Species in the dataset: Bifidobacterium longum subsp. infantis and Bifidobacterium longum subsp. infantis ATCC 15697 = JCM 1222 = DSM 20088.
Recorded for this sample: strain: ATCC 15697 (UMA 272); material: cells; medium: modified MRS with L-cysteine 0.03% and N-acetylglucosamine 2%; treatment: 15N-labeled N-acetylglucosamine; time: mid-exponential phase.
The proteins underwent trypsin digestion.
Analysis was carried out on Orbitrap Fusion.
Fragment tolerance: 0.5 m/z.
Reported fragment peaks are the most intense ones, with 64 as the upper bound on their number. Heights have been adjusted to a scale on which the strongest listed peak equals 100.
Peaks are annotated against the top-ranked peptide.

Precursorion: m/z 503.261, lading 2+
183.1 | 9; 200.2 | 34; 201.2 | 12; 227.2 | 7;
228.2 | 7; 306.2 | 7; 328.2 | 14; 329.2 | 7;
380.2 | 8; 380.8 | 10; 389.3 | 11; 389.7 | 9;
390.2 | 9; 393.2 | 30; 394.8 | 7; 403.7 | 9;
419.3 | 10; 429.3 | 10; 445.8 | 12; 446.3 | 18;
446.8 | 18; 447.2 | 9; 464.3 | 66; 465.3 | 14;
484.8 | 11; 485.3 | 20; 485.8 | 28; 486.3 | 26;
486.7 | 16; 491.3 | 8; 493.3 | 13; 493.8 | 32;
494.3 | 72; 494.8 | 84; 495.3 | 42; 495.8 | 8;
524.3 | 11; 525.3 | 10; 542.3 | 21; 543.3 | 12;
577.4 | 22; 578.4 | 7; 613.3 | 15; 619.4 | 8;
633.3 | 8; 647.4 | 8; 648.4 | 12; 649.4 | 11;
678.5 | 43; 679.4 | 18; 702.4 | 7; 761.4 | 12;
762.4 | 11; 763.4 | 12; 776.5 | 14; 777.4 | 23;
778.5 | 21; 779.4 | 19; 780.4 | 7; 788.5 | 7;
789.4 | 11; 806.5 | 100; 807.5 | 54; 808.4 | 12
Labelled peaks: 306.2 y2, 393.2 y3, 464.3 y4, 577.4 y5, 678.5 y6, 806.5 y7, 403.7 y7^2, 200.2 b2, 328.2 b3, 429.3 b4, 542.3 b5, 613.3 b6, 446.3 y4-18, 788.5 y7-18, 789.4 y7-17, 394.8 y7-18^2, 183.1 b2-17, 524.3 b5-18, 494.3 prec-18^2, 465.3 y4 isotope, 578.4 y5 isotope, 679.4 y6 isotope, 807.5 y7 isotope
Best match: AQQTLASMR [99%]
Mods: none | Monoisotopic mass: 1004.5073 Da | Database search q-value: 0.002 | Protein: Cell division protein (Blon_0355, B7GMX3) | Stretches of unproven order: A1-Q2, M8-R9